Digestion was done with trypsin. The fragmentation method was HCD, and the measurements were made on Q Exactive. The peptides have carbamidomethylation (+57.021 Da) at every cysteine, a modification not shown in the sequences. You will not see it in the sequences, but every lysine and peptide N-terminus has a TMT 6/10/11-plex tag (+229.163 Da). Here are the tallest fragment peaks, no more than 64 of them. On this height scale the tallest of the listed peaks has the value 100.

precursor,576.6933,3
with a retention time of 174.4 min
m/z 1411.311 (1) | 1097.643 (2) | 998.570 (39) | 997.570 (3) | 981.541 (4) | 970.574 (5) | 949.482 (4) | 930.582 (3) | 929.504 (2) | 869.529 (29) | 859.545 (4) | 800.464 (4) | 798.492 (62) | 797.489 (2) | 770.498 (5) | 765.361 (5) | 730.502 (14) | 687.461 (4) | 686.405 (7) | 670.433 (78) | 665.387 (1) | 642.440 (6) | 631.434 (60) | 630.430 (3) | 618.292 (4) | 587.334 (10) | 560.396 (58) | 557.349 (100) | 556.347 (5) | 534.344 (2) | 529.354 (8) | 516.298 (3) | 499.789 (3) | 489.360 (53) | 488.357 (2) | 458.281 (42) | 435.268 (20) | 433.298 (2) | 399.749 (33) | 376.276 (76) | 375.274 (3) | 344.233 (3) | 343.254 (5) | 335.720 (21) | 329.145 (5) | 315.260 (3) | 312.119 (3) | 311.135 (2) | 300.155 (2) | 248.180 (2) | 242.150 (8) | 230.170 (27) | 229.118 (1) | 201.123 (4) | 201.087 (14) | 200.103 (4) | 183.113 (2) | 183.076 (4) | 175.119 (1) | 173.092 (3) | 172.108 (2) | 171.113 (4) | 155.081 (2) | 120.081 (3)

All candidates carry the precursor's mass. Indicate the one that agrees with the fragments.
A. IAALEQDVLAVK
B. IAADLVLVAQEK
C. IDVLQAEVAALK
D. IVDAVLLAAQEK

C - IDVLQAEVAALK.

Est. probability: 0.99
Explained peaks:
m/z 171.113: int(VA)
m/z 172.108: int(QA-CO)
m/z 173.092: int(AE-CO)
m/z 183.076: int(AE-H2O)
m/z 200.103: int(QA)
m/z 201.087: int(AE)
m/z 201.123: int(EV-CO)
m/z 229.118: int(EV)
m/z 230.170: cleaved tag
m/z 242.150: int(LQ)
m/z 300.155: int(AEV)
m/z 311.135: int(QAE-H2O)
m/z 315.260: a1
m/z 329.145: int(QAE)
m/z 343.254: b1
m/z 376.276: y1
m/z 458.281: b2
m/z 489.360: y2
m/z 529.354: a3
m/z 557.349: b3
m/z 560.396: y3
m/z 631.434: y4
m/z 642.440: a4
m/z 670.433: b4
m/z 730.502: y5
m/z 770.498: a5
m/z 798.492: b5
m/z 859.545: y6
m/z 869.529: b6
m/z 930.582: y7
m/z 970.574: a7
m/z 981.541: b7-NH3
m/z 998.570: b7
m/z 1097.643: b8
Probably mixed in: NTAAVLEAAQELLR/3 at m/z 576.67, with y1 175.119, b3 516.298, b4 587.334, b5 686.405, y7 800.464, y8 929.504